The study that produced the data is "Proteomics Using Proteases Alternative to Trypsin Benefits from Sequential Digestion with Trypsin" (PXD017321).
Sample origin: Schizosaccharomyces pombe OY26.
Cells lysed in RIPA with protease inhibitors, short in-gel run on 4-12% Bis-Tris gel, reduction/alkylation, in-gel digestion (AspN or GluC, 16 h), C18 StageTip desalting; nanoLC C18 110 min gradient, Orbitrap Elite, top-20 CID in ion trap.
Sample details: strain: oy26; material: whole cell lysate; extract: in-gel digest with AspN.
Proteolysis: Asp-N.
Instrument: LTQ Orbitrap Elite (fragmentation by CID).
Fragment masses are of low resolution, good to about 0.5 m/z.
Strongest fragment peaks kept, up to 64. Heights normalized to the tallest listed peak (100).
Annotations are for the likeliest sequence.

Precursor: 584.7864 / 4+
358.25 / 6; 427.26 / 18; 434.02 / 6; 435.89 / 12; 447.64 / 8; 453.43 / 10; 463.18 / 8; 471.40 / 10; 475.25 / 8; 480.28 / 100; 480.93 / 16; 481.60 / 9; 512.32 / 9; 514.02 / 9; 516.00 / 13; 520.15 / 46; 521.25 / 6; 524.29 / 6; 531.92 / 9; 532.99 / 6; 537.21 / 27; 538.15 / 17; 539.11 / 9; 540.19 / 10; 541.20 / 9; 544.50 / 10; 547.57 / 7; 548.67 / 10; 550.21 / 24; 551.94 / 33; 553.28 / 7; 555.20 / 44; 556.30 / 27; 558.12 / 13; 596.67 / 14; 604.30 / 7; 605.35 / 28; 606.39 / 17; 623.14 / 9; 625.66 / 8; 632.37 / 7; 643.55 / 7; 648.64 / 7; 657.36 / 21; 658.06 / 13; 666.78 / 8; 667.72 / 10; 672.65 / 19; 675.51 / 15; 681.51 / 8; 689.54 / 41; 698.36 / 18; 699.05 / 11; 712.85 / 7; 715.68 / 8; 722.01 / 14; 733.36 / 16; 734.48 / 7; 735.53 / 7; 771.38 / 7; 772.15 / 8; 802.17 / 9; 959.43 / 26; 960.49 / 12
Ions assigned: 475.25 y4, 604.30 y5, 733.36 y6, 959.43 y8, 480.28 y8++, 516.00 y9++, 657.36 y11++, 722.01 y12++, 771.38 y13++, 358.25 b3, 512.32 b9++, 605.35 b10++, 689.54 b12++, 712.85 y12-H2O++, 734.48 y6 isotope, 960.49 y8 isotope
Possible identities:
#1 DQNTKHAVEWPAPEEETRKA (confidence 99%)
Mods: none; Chemical formula: C100H154N30O35; Precursor error: -1.2 ppm; Matched intensity: 34%; Species: Schizosaccharomyces pombe; Neutral mass: 2335.116 Da